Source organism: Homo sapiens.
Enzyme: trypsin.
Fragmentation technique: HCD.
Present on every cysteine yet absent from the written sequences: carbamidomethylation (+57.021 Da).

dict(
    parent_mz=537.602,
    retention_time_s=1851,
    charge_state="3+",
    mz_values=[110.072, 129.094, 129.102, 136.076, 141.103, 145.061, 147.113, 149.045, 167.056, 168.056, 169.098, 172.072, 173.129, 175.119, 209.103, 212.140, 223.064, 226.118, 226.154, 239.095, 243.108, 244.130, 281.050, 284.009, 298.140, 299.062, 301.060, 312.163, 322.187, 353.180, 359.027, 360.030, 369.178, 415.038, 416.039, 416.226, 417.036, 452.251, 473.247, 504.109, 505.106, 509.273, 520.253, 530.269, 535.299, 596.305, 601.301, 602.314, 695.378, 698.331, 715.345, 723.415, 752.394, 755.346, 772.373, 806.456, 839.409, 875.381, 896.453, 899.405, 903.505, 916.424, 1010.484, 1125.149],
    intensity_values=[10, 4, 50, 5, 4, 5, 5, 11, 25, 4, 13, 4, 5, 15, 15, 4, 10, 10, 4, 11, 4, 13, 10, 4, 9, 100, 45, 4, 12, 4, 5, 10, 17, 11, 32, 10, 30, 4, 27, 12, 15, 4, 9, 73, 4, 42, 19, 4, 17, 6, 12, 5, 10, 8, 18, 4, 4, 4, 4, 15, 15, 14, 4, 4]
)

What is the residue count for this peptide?
It has 18 residues.

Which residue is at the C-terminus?
Arginine, R.

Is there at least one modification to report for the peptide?
No, nothing to report.

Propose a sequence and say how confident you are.
KDPPSAVGSGNAGGSGPR (confidence 99%)

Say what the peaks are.
y6 at 530.269 | b6 at 596.305 | y5 at 473.247 | y7 at 601.301 | y9 at 772.373 | b7 at 695.378 | y11-NH3 at 899.405 | y1 at 175.119 | y11 at 916.424 | b2 at 244.130 | y8 at 715.345 | y4 at 416.226 | b2-H2O at 226.118 | b8 at 752.394 | y9-NH3 at 755.346 | internal-GNA at 243.108 | b11 at 1010.484 | internal-PPSAVG at 509.273 | b10 at 896.453 | internal-PPSA at 353.180 | internal-PPSAV at 452.251

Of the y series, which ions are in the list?
y1, y4, y5, y6, y7, y8, y9 and y11.

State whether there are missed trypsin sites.
1 found, after K1.

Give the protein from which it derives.
Protein cramped-like (CRAMP1, Q96RY5), residues 96 to 113.

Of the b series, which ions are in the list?
b2, b6, b7, b8, b10 and b11.